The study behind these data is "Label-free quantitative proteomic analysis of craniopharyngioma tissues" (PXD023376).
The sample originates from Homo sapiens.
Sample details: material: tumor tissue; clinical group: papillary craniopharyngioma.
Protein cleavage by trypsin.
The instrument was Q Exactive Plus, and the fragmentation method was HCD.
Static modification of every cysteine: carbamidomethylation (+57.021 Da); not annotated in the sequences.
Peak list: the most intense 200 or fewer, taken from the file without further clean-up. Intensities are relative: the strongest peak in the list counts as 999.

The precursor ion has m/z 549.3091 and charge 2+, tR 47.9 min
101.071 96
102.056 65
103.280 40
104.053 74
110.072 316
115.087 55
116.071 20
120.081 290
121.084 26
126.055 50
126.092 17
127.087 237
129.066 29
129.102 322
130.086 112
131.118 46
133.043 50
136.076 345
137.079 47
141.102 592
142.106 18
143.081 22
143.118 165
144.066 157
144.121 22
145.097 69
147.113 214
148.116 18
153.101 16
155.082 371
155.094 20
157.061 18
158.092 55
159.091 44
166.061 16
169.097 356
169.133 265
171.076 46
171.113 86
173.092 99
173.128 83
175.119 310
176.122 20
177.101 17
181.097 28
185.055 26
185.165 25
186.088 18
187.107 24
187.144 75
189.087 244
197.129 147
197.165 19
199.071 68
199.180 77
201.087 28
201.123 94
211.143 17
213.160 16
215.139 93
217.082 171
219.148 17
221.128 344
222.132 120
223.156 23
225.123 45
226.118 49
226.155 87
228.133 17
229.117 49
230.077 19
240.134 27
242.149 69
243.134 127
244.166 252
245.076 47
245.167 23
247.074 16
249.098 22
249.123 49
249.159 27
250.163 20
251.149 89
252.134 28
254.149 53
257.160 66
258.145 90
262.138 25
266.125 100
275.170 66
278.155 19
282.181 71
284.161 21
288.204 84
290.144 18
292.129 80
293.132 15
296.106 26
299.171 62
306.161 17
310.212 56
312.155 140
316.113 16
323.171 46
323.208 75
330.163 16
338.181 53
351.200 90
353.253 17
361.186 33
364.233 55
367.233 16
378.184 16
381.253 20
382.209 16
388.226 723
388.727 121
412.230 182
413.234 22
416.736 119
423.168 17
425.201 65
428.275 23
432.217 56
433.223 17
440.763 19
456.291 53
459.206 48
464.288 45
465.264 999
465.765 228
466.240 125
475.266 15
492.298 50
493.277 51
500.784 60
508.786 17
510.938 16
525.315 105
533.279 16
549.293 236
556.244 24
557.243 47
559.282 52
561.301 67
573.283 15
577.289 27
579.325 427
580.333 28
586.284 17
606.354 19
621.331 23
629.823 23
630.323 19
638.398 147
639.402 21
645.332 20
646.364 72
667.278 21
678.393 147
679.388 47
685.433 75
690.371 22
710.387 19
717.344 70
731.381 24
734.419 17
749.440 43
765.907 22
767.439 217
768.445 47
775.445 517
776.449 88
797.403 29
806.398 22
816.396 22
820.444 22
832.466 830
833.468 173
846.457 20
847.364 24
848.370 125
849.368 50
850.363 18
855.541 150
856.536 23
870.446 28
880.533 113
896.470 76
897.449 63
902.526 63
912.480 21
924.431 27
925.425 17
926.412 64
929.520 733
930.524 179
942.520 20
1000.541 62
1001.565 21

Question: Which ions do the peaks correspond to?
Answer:
| m/z | ion |
|---|---|
| 175.119 | y1 +R |
| 338.181 | y2 +Y |
| 466.240 | y3 +Q |
| 579.325 | y4 +L |
| 678.393 | y5 +V |
| 775.445 | y6 +P |
| 388.226 | y6++ |
| 832.466 | y7 +G |
| 416.736 | y7++ |
| 929.520 | y8 +P |
| 465.264 | y8++ |
| 500.784 | y9++ +A |
| 169.097 | b2 +PA |
| 323.171 | b4 +PG |
| 158.092 | y1-NH3 |
| 141.102 | a2 |
| 127.087 | internal PG-CO |
| 155.082 | internal PG |
| 169.133 | internal PV-CO |
| 185.165 | internal VL-CO |
| 197.129 | internal PV |
| 213.160 | internal VL |
| 226.118 | internal APG |
| 242.149 | internal LQ |
| 252.134 | internal PGP |
| 254.149 | internal GPV |
| 292.129 | internal QY |
| 310.212 | internal PVL |
| 351.200 | internal PGPV |
| 367.233 | internal GPVL |
| 464.288 | internal PGPVL |
| 101.071 | Q immonium |
| 136.076 | Y immonium |
| 137.079 | Y immonium isotope |
| 142.106 | a2 isotope |
| 176.122 | y1 isotope |
| 293.132 | internal QY isotope |
| 388.727 | y6++ isotope |
| 465.765 | y8++ isotope |
| 580.333 | y4 isotope |
| 776.449 | y6 isotope |
| 833.468 | y7 isotope |
| 930.524 | y8 isotope |

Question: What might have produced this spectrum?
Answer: PAPGPVLQYR (prob. 99%)

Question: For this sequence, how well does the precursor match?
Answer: m/z calculated: 549.3087. Resulting error: +0.7 ppm.

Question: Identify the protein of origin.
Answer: Collagen alpha-1(XII) chain (COL12A1, Q99715), residues 1956 to 1965.

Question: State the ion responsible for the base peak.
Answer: That's y8++ at m/z 465.264, in other words the last 8 residues (PGPVLQYR), charge 2+.